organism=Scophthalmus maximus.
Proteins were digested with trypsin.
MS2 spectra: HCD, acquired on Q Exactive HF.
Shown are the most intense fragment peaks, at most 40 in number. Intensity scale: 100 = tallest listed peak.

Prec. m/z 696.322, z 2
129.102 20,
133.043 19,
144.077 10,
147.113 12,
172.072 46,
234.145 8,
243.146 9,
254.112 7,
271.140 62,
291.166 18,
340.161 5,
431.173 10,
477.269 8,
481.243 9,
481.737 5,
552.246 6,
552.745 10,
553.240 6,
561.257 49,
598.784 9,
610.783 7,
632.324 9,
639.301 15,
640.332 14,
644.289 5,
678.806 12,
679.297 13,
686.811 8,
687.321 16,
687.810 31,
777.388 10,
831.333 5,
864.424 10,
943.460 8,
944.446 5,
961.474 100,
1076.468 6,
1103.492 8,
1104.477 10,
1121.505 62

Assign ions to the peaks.
147.113 y(1), 234.145 y(2), 291.166 y(3), 477.269 y(5), 640.332 y(6), 777.388 y(7), 864.424 y(8), 961.474 y(9), 481.243 y(9)(2+), 1121.505 y(10), 561.257 y(10)(2+), 610.783 y(11)(2+), 639.301 y(12)(2+), 172.072 b(2), 271.140 b(3), 431.173 b(4), 129.102 y(1)-H2O, 943.460 y(9)-H2O, 944.446 y(9)-NH3, 1103.492 y(10)-H2O, 1104.477 y(10)-NH3, 552.246 y(10)-H2O(2+), 552.745 y(10)-NH3(2+), 254.112 b(3)-NH3, 144.077 a(2), 243.146 a(3), 687.321 parent-H2O(2+), 687.810 parent-NH3(2+), 133.043 imm(C(cam))

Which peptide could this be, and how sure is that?
NGVC(+57.02)PSHYSVGSK, 0.99